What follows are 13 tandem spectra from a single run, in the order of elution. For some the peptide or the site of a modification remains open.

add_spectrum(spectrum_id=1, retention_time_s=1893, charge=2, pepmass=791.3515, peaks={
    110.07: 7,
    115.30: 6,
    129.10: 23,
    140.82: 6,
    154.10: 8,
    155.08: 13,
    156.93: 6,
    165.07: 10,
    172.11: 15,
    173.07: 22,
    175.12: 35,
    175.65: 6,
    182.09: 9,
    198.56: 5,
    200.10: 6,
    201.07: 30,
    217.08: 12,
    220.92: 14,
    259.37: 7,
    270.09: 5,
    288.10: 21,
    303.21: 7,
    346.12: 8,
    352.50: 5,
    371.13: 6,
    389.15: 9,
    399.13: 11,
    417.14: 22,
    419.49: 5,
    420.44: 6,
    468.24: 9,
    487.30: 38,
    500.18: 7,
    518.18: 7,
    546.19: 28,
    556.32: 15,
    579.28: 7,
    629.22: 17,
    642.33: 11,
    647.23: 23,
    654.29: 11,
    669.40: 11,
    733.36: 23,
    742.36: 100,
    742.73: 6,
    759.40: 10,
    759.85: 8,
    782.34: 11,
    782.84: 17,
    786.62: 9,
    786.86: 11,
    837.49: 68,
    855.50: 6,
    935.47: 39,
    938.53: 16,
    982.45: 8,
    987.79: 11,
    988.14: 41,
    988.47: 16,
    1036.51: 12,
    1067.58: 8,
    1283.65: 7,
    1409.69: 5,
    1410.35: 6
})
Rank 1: PCSEETPAIS[Phospho]PSKR
Chance of being right: 99%
Calculated monoisotopic mass: 1580.6906 Da
Bonds covered: 9 of 13
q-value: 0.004
Fragment matches: a2+ at 173.07, y1+ at 175.12, b2+ at 201.07, int(SE) at 217.08, b3-H2O+ at 270.09, b3+ at 288.10, y2+ at 303.21, int(SEE) at 346.12, a4+ at 389.15, b4-H2O+ at 399.13, b4+ at 417.14, y8++ at 468.24, y4+ at 487.30, b5+ at 546.19, y5-H3PO4+ at 556.32, b6-H2O+ at 629.22, y12-H3PO4++ at 642.33, b6+ at 647.23, y5+ at 654.29, y6-H3PO4+ at 669.40, parent-H3PO4++ at 742.36, parent-H2O++ at 782.34, parent-NH3++ at 782.84, y8-H3PO4+ at 837.49, y8+ at 935.47, y9-H3PO4+ at 938.53, y9+ at 1036.51, y10-H3PO4+ at 1067.58, y12-H3PO4+ at 1283.65

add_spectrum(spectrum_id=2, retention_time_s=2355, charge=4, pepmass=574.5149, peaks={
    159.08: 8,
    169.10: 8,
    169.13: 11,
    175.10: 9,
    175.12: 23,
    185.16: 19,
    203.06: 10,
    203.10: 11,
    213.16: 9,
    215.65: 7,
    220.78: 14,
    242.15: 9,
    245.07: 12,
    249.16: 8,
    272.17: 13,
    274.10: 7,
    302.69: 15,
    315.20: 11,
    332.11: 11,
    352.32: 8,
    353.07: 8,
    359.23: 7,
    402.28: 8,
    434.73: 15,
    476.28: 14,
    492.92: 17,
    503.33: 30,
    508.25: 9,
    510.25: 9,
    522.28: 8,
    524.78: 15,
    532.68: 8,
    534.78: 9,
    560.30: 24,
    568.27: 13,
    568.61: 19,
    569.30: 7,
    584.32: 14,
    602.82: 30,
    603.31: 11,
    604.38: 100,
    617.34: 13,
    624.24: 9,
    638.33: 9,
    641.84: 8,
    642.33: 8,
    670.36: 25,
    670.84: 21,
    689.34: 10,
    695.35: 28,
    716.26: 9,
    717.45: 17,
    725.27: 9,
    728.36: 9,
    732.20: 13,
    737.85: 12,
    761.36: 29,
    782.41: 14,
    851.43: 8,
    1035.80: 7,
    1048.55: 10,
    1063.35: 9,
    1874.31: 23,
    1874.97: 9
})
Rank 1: C[Cysteinyl]NEEHPAYLASDEITTVRK
Chance of being right: 85%
Calculated monoisotopic mass: 2294.0307 Da
Bonds covered: 9 of 18
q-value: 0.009
Fragment matches: int(ASD) at 274.10, y5++ at 302.69, int(SDE) at 332.11, y6++ at 359.23, y3+ at 402.28, y4+ at 503.33, y9++ at 524.78, y10++ at 560.30, int(PAYLAS) at 603.31, y5+ at 604.38, b10++ at 624.24, b12-H2O++ at 716.26, y6+ at 717.45, b12++ at 725.27, b5+ at 732.20, y14++ at 782.41, y9+ at 1048.55, b8+ at 1063.35

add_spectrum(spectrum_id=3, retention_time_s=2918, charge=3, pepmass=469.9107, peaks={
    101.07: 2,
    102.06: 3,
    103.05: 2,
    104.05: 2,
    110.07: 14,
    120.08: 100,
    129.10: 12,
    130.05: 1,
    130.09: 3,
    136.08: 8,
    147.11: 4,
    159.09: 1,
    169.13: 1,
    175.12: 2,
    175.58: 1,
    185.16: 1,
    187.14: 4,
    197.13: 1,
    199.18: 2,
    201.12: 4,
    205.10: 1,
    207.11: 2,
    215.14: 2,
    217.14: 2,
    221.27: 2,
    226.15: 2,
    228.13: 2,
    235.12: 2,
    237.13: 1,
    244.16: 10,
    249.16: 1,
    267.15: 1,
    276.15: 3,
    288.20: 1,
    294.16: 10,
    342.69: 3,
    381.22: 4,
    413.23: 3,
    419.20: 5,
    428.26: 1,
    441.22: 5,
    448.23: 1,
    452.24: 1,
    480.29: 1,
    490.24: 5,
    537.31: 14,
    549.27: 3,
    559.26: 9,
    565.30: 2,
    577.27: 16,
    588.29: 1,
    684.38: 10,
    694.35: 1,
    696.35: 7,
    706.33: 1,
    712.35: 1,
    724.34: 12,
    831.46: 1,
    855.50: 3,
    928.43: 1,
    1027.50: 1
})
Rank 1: RFDASFFGVHPK
Chance of being right: 99%
Calculated monoisotopic mass: 1406.7095 Da
Bonds covered: 9 of 11
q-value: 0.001
Fragment matches: imm(H) at 110.07, imm(F) at 120.08, y1-H2O+ at 129.10, y1-NH3+ at 130.09, y1+ at 147.11, int(FG) at 205.10, y2-H2O+ at 226.15, int(HP) at 235.12, int(VH) at 237.13, y2+ at 244.16, int(GVH) at 294.16, y6++ at 342.69, y3+ at 381.22, b3+ at 419.20, int(FGVH) at 441.22, y4+ at 480.29, b4+ at 490.24, y5+ at 537.31, a5+ at 549.27, b5-H2O+ at 559.26, b5+ at 577.27, y6+ at 684.38, a6+ at 696.35, b6-H2O+ at 706.33, b6+ at 724.34, y7+ at 831.46, b8+ at 928.43, b9+ at 1027.50

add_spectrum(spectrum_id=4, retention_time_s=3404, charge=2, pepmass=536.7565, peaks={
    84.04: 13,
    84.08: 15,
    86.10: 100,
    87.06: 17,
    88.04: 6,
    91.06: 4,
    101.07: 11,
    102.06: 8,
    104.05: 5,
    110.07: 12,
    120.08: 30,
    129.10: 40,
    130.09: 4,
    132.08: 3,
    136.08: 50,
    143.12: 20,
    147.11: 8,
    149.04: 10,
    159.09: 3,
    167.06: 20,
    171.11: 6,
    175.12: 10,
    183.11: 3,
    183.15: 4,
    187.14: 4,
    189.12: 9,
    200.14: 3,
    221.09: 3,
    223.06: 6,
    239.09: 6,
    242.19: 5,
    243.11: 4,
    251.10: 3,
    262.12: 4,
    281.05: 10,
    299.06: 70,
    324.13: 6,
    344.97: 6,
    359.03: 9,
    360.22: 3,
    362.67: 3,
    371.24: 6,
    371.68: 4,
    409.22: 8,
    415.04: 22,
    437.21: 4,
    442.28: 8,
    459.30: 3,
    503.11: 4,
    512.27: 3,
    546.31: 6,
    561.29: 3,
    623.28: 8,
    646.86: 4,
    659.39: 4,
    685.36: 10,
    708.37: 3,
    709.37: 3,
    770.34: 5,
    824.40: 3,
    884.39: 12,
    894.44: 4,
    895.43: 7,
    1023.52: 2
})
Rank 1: GEHLGEFNLG
Chance of being right: 70%
Fragment matches: imm(E-H2O) at 84.04, imm(L/I) at 86.10, imm(N) at 87.06, imm(E) at 102.06, imm(H) at 110.07, imm(F) at 120.08, y2-H2O+ at 171.11, y2+ at 189.12, b3+ at 324.13, a4+ at 409.22, b4+ at 437.21, b6+ at 623.28, b7+ at 770.34, b8+ at 884.39

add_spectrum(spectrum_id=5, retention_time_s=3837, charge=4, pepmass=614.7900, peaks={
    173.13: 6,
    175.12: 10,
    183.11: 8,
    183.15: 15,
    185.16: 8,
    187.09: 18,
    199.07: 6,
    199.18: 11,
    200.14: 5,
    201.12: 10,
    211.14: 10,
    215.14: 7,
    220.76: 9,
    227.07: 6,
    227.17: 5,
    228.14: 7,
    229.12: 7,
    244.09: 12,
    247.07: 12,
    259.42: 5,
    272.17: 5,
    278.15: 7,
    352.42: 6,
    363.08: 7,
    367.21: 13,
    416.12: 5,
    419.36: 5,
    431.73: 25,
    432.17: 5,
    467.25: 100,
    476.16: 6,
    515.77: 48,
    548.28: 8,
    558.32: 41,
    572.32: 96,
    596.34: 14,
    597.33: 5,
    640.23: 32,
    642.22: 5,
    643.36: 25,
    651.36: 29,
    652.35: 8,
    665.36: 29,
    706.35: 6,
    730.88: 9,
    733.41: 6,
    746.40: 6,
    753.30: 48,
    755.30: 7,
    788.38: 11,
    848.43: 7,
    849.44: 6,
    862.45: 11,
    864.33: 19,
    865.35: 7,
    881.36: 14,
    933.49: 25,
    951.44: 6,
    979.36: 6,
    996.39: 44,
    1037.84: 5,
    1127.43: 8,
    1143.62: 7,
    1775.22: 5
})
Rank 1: RTPLQHEAPLWMDQLCT[Dehydrated]GCM[Oxidation]K
Chance of being right: 85%
Calculated monoisotopic mass: 2455.1269 Da
Bonds covered: 11 of 20
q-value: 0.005
Fragment matches: int(PL-CO) at 183.15, int(PL) at 211.14, int(DQ) at 244.09, int(MD) at 247.07, b6++ at 367.21, b7++ at 431.73, y8-H2O++ at 432.17, b8++ at 467.25, b9++ at 515.77, b10++ at 572.32, b5+ at 596.34, y6+ at 640.23, b11++ at 665.36, b12++ at 730.88, b6+ at 733.41, y7+ at 753.30, b13++ at 788.38, b7+ at 862.45, y8-NH3+ at 864.33, y8+ at 881.36, b8+ at 933.49, b16-H2O++ at 951.44, y9-NH3+ at 979.36, y9+ at 996.39, y10+ at 1127.43, b10+ at 1143.62

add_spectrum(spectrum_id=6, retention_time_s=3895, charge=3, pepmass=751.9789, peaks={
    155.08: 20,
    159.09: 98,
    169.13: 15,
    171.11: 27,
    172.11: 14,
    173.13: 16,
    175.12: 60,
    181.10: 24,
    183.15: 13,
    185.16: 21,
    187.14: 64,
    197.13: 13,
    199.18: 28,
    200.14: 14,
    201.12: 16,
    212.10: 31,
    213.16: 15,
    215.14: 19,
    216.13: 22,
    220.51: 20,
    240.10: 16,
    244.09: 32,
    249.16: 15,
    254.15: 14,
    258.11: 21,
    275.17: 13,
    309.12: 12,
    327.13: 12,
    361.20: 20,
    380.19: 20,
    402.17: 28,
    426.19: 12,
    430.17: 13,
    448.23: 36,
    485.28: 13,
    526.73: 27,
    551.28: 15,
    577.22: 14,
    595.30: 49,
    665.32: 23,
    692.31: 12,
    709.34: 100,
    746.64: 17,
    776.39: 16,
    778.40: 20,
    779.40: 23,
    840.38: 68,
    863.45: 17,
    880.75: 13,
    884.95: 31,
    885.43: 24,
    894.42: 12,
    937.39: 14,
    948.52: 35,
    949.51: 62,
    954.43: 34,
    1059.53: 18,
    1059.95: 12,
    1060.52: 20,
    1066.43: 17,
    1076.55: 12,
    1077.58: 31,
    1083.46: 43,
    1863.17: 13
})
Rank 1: AGDWKCP[Oxidation]NPT[Dehydrated]CENMNFSWR
Chance of being right: 15%
Not ruled out: AGDWKCPNP[Oxidation]T[Dehydrated]CENMNFSWR (15%); AGDW[Oxidation]KCPNPT[Dehydrated]CENMNFSWR (5%)
The peaks do not settle the modification site.
Fragment matches under the best match: imm(W) at 159.09, y1+ at 175.12, b3+ at 244.09, y2+ at 361.20, a4+ at 402.17, b4+ at 430.17, y3+ at 448.23, b11-H2O++ at 577.22, y4+ at 595.30, y5-NH3+ at 692.31, y5+ at 709.34, y6+ at 840.38, y7-NH3+ at 937.39, y7+ at 954.43, y8-NH3+ at 1066.43, y8+ at 1083.46

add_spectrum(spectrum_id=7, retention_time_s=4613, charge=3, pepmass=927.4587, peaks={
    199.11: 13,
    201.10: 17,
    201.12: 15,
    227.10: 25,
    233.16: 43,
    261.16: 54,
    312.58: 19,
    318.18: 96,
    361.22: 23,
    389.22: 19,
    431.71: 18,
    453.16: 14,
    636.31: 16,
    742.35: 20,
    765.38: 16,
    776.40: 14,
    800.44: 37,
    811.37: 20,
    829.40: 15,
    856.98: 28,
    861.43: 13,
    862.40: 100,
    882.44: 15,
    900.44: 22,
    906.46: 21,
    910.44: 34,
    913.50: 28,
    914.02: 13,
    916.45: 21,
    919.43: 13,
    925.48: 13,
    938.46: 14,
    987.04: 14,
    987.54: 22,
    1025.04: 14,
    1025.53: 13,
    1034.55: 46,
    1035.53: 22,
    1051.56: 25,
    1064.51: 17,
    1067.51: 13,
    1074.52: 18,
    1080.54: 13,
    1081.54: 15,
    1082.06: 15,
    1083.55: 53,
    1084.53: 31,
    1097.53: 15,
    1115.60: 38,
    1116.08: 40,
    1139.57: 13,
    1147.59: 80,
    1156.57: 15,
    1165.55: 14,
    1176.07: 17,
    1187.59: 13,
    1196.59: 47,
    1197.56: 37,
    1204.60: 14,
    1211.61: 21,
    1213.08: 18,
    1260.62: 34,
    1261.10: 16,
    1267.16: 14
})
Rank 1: LFGAPEPSTIARS[Phospho]LPTTVPESPNYR
Chance of being right: 60%
Not ruled out: LFGAPEPS[Phospho]TIARSLPTTVPESPNYR (10%); LFGAPEPST[Phospho]IARSLPTTVPESPNYR (5%); LFGAPEPSTIARSLPT[Phospho]TVPESPNYR (5%)
The peaks do not settle the modification site.
Fragment matches under the best match: int(PT) at 199.11, int(TV) at 201.12, int(PE) at 227.10, a2+ at 233.16, b2+ at 261.16, b3+ at 318.18, a4+ at 361.22, b4+ at 389.22, y7++ at 431.71, y5+ at 636.31, y7+ at 862.40, b9-H2O+ at 882.44, b9+ at 900.44, b17++ at 910.44, y19-H3PO4++ at 1034.55, b20-NH3++ at 1064.51, y19-H2O++ at 1074.52, y19++ at 1083.55, b22-H3PO4++ at 1116.08, y21-H3PO4++ at 1147.59, b22-NH3++ at 1156.57, y21-H2O++ at 1187.59, y21++ at 1196.59, y23-H3PO4++ at 1211.61, b23-H2O++ at 1213.08, y11+ at 1260.62

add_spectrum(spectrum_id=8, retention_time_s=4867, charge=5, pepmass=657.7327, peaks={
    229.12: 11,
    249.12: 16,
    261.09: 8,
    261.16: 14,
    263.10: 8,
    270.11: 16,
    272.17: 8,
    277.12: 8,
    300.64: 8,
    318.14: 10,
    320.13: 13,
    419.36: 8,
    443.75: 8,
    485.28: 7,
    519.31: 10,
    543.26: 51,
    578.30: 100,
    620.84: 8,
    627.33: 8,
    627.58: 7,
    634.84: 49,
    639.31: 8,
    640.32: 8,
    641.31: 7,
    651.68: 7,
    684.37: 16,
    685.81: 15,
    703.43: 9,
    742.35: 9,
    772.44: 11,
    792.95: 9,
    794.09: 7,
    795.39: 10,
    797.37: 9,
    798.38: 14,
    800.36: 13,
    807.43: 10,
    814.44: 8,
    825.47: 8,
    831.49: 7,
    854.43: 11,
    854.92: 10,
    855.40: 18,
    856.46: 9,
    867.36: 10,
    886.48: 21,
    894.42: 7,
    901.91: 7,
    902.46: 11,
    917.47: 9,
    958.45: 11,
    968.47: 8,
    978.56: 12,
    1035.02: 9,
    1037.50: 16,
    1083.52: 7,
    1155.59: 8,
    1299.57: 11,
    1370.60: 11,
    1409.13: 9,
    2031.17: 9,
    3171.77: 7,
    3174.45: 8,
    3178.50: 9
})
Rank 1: THLGHLLNPGDLVLGFDLANCNLNDEHVNK with an M+2 precursor
Chance of being right: 90%
Calculated monoisotopic mass: 3281.6251 Da
Bonds covered: 12 of 29
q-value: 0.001
Fragment matches: int(DL) at 229.12, y2+ at 261.16, int(FD) at 263.10, int(PGD) at 270.11, b8++ at 443.75, b11++ at 578.30, b12++ at 634.84, y17+++ at 639.31, b13++ at 684.37, y12++ at 685.81, y13++ at 742.35, b7+ at 772.44, y7+ at 855.40, b8+ at 886.48, y16++ at 901.91, y17++ at 958.45, y8+ at 968.47, b11+ at 1155.59, y11+ at 1299.57, y12+ at 1370.60

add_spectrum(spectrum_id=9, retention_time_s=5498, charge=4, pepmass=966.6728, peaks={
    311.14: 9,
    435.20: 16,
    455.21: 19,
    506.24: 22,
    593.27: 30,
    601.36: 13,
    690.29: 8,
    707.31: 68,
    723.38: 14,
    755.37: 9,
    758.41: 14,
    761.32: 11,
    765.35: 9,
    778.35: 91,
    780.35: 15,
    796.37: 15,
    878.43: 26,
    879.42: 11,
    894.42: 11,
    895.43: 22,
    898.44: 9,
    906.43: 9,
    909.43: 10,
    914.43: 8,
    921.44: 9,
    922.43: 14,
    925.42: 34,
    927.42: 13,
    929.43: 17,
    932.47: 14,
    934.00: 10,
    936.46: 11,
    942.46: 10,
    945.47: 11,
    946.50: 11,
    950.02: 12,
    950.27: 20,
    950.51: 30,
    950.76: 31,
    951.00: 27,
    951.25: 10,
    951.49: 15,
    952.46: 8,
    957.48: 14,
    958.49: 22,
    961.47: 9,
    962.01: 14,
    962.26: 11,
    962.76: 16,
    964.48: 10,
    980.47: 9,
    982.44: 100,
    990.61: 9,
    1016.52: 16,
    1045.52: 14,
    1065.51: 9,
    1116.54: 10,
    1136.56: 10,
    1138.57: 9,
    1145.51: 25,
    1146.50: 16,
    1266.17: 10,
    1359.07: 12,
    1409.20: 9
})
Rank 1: EACPELDYFVVFSSVSCGRGN[Deamidated]AGQSNYGFANSAMER
Chance of being right: 30%
Not ruled out: EACPELDYFVVFSSVSCGRGNAGQSN[Deamidated]YGFANSAMER (20%); EACPELDYFVVFSSVSCGRGNAGQ[Deamidated]SNYGFANSAMER (10%)
Fragment matches under the best match: y3+ at 435.20, int(PELD) at 455.21, y4+ at 506.24, y5+ at 593.27, y6-NH3+ at 690.29, y6+ at 707.31, y7-NH3+ at 761.32, int(PELDYF) at 765.35, y7+ at 778.35, y8+ at 925.42, y9+ at 982.44, y10+ at 1145.51

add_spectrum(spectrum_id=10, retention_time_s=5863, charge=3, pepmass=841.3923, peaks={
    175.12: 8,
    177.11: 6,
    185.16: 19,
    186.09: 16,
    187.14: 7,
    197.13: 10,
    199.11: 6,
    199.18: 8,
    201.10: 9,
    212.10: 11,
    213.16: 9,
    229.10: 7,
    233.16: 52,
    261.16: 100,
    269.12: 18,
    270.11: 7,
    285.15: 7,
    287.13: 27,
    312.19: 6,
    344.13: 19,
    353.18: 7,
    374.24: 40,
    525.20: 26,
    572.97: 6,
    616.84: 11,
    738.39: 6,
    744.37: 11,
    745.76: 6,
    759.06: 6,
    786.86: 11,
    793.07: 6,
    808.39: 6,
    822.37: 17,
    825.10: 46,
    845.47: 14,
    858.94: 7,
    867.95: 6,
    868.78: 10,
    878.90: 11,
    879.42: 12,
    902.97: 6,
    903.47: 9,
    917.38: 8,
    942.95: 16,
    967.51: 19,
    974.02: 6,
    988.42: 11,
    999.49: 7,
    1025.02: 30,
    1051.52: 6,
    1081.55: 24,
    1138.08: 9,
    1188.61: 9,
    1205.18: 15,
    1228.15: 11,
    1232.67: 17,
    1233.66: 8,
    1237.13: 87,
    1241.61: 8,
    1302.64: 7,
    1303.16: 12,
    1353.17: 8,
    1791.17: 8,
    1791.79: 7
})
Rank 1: DQHDTFFLRDPAEALQLPMDY
Chance of being right: 80%
Fragment matches: y4+ at 525.20, b13++ at 786.86, b14++ at 822.37, b15++ at 878.90, y7+ at 879.42, b16++ at 942.95, b17++ at 999.49

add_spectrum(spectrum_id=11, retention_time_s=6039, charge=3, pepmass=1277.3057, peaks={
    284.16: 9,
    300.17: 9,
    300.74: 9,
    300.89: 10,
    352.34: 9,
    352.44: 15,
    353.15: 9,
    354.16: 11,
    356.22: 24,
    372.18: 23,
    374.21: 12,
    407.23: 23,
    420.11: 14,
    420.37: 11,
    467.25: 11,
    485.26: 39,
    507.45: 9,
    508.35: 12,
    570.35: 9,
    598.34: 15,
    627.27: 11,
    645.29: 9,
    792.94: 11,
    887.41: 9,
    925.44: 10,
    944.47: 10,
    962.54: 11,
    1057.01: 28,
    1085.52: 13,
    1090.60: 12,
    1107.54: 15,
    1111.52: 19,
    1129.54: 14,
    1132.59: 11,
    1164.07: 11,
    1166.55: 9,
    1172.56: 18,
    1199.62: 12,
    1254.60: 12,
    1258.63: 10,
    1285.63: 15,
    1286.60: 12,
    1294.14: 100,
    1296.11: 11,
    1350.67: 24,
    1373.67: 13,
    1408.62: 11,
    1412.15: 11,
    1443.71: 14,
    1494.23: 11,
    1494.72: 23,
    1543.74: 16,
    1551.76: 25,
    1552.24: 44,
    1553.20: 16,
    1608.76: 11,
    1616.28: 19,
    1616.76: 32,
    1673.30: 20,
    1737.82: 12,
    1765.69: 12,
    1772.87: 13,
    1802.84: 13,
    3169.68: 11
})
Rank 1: LLEELEDTWLPYLTPKDDEFYQQWQLKYPK with an M+1 precursor
Chance of being right: 99%
Calculated monoisotopic mass: 3827.8974 Da
Bonds covered: 15 of 29
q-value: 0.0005
Fragment matches: int(WL) at 300.17, int(LEE-H2O) at 354.16, b3+ at 356.22, int(LEE) at 372.18, int(LPY) at 374.21, y3+ at 407.23, b4-H2O+ at 467.25, b4+ at 485.26, b5+ at 598.34, b8-H2O+ at 925.44, y7+ at 962.54, y16++ at 1057.01, y8+ at 1090.60, y17++ at 1107.54, b9-H2O+ at 1111.52, b9+ at 1129.54, y18++ at 1164.07, y20-NH3++ at 1285.63, y20++ at 1294.14, y21++ at 1350.67, y22++ at 1443.71, y23++ at 1494.23, y24++ at 1551.76, y25++ at 1616.28, y13+ at 1772.87

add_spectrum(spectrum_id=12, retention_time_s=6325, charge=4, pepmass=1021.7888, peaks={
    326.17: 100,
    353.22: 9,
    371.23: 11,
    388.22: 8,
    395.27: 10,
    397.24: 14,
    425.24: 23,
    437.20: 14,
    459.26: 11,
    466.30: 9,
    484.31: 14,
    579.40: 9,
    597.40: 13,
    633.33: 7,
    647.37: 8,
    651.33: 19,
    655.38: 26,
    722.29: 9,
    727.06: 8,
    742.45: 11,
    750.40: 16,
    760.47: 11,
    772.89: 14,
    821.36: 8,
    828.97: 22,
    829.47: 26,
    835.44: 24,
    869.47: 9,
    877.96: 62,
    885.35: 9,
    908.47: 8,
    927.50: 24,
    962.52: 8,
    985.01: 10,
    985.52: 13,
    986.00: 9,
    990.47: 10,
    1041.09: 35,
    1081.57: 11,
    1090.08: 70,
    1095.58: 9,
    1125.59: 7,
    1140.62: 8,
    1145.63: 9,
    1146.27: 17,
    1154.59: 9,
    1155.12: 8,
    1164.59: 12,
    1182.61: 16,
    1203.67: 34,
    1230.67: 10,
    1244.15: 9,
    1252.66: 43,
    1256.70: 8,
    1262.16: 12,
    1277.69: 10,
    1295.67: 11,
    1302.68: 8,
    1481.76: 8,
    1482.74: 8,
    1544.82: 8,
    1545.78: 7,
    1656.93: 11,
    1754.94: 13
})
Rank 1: LASVLLYSDYGIGEVPVEPLDVPLPSTIRPAS[Phospho]PVAGSPK
Chance of being right: 95%
Calculated monoisotopic mass: 4083.1221 Da
Bonds covered: 19 of 38
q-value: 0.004
Fragment matches: int(EVP) at 326.17, b4-H2O+ at 353.22, b4+ at 371.23, y4+ at 388.22, int(EVPV) at 425.24, y5+ at 459.26, b5-H2O+ at 466.30, b5+ at 484.31, b6-H2O+ at 579.40, b6+ at 597.40, int(PVEPLD) at 651.33, y7+ at 655.38, y21+++ at 727.06, b7-H2O+ at 742.45, b7+ at 760.47, y15++ at 772.89, y17-H3PO4++ at 828.97, b8-H2O+ at 829.47, y24+++ at 835.44, y17++ at 877.96, y18++ at 927.50, b9+ at 962.52, y19++ at 985.01, y19++ 13C at 985.52, y10+ at 990.47, y21-H3PO4++ at 1041.09, y21-NH3++ at 1081.57, y21++ at 1090.08, b10+ at 1125.59, y22++ at 1154.59, b11-H2O+ at 1164.59, b11+ at 1182.61, y24-H3PO4++ at 1203.67, y24-NH3++ at 1244.15, y24++ at 1252.66, b12-H2O+ at 1277.69, b14+ at 1481.76, y17-H3PO4+ at 1656.93, y17+ at 1754.94

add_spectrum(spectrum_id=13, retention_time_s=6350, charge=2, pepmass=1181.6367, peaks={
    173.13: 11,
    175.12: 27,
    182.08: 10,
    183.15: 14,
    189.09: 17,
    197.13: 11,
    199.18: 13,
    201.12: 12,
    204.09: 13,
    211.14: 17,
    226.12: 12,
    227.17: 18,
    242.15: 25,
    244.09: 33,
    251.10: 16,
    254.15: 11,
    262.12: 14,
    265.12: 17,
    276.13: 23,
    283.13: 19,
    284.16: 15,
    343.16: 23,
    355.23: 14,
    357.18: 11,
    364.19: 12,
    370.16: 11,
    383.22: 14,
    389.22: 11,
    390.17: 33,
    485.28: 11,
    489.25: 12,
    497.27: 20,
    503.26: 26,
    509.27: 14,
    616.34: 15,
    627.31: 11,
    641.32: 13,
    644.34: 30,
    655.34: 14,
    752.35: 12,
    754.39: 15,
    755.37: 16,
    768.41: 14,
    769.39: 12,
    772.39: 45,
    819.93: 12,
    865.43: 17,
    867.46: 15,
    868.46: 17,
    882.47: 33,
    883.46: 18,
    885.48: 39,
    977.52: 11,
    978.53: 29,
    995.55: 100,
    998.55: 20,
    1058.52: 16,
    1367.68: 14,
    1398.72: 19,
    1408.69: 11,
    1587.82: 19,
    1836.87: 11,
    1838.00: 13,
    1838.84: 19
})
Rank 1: LLQDQGLNIPSVVNFQIISTY
Chance of being right: 90%
Calculated monoisotopic mass: 2361.2580 Da
Bonds covered: 9 of 20
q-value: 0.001
Fragment matches: y1+ at 182.08, a2+ at 199.18, b2+ at 227.17, y2-H2O+ at 265.12, y2+ at 283.13, int(PSV) at 284.16, b3+ at 355.23, int(LQD) at 357.18, y3+ at 370.16, int(PSVV) at 383.22, int(FQI) at 389.22, int(NFQ) at 390.17, int(VNFQ) at 489.25, int(PSVVN) at 497.27, int(NFQI) at 503.26, int(PSVVNF) at 644.34, b6+ at 655.34, b7+ at 768.41, b8-NH3+ at 865.43, b8+ at 882.47, b9-NH3+ at 978.53, b9+ at 995.55

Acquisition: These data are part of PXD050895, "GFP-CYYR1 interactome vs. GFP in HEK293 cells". The sample is from Homo sapiens. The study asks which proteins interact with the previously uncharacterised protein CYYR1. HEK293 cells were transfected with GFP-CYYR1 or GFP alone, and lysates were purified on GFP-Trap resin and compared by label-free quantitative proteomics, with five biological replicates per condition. Sample conditions: strain: HEK293; material: cell lysate; extract: GFP-Trap affinity pull-down. Enzyme used for proteolysis: trypsin. Acquired on Q Exactive HF-X with HCD.